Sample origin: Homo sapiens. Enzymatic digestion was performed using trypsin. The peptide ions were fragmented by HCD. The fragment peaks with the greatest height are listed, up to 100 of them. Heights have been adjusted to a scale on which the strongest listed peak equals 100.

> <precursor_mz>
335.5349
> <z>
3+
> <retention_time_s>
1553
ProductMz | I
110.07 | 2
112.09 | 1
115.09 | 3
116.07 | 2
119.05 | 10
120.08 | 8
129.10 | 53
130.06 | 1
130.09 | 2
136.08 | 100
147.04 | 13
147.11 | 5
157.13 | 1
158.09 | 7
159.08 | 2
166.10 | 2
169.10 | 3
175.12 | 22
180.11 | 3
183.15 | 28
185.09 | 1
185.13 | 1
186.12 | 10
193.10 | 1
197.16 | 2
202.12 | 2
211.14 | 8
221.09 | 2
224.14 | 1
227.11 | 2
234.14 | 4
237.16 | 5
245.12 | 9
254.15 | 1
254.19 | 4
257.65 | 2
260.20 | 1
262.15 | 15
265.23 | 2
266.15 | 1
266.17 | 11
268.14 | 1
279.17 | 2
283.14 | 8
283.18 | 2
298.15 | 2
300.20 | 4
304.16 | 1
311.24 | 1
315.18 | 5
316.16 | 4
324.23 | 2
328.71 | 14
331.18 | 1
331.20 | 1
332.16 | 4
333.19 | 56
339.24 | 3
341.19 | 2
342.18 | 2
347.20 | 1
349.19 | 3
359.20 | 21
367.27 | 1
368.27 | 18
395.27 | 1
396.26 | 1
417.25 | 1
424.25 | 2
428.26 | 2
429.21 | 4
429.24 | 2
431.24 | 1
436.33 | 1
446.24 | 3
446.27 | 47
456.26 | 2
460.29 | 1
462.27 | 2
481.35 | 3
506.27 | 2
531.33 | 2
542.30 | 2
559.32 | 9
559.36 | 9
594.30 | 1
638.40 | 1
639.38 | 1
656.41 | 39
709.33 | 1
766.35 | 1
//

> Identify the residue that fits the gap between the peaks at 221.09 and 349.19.
A difference of 128.10 is observed; it matches lysine (K), residue mass 128.09.

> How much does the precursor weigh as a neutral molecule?
That works out to 1003.583 Da: (m/z − 1.00728) × 3.

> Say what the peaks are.
y1 +R: 175.12
y2 +S: 262.15
y3 +A: 333.19
y4 +L: 446.27
y5 +I: 559.36
y6 +P: 656.41
y6^2: 328.71
b2 +YG: 221.09
b3 +K: 349.19
b4 +P: 446.24
b5 +I: 559.32
y1-NH3: 158.09
y2-NH3: 245.12
y3-H2O: 315.18
y3-NH3: 316.16
y4-H2O: 428.26
y4-NH3: 429.24
y6-H2O: 638.40
y6-NH3: 639.38
b3-H2O: 331.18
b3-NH3: 332.16
b4-NH3: 429.21
b5-NH3: 542.30
a2: 193.10
a5: 531.33
internal-LA-CO: 157.13
internal-AS: 159.08
internal-PI-CO: 183.15
internal-LA: 185.13
internal-GK: 186.12
internal-PI: 211.14
internal-GKP: 283.18
internal-PIL: 324.23
internal-KPI: 339.24
internal-PILA: 395.27
internal-GKPI: 396.26
imm(R-NH3): 112.09
imm(Y): 136.08

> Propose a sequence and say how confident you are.
YGKPILASR
Chance of being right: 0.99

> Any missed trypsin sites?
The peptide contains none.

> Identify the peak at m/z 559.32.
That peak, m/z 559.32, is b5: the first 5 residues (YGKPI), charge 1+.

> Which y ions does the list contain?
y1, y2, y3, y4, y5 and y6.

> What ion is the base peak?
mz=136.08; ion=imm(Y); description=the immonium ion of tyrosine